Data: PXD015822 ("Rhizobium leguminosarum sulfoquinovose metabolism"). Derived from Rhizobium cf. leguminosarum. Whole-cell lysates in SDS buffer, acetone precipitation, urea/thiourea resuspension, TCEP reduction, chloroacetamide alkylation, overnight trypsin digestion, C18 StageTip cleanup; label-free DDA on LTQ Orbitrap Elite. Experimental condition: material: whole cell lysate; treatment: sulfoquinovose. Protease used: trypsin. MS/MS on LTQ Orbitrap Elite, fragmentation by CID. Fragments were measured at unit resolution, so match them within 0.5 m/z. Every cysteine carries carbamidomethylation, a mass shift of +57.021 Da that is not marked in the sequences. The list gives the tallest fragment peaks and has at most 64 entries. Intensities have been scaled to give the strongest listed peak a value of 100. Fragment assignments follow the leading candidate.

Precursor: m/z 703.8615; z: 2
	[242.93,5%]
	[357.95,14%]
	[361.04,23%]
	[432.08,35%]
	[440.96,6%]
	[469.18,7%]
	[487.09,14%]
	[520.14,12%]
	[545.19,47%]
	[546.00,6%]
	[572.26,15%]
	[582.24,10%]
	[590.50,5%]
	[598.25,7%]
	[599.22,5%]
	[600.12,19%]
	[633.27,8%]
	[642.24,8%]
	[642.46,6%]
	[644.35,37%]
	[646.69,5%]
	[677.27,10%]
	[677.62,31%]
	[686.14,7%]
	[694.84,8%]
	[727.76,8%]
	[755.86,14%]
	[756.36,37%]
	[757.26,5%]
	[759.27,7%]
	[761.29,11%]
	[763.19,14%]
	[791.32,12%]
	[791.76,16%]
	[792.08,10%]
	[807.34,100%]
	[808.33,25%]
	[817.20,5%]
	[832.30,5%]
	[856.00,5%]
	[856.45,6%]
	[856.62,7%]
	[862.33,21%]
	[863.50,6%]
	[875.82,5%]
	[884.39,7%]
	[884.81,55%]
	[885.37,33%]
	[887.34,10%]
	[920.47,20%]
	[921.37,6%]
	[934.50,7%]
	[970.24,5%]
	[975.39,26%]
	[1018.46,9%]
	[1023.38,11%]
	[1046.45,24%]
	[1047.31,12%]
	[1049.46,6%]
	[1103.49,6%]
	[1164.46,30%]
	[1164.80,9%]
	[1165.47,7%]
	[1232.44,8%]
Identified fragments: 807.34 = y_7 | 545.19 = y_5 | 644.35 = y_6 | 432.08 = y_4 | 1164.46 = y_10 | 975.39 = b_8 | 808.33 = y_7 iso1 | 1046.45 = b_9 | 361.04 = y_3 | 862.33 = b_7 | 920.47 = y_8 | 600.12 = b_5 | 572.26 = a_5 | 487.09 = b_4 | 357.95 = b_3 | 763.19 = b_6 | 1047.31 = b_9 iso1 | 582.24 = b_5-H2O | 1018.46 = a_9 | 1232.44 = b_11 | 694.84 = precursor-H2O++ | 469.18 = b_4-H2O | 1103.49 = b_10 | 1049.46 = y_9 | 921.37 = y_8 iso1 | 863.50 = b_7 iso1 | 546.00 = y_5 iso1 | 242.93 = b_2
Best candidate: LEDEIYVLAGER
ID confidence: 0.99
Other candidates: -
Precursor mass error: -0.3 ppm
Intensity explained: 58%
Backbone bonds with an ion: 10 of 11
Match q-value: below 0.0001
Precursor neutral mass: 1405.708 Da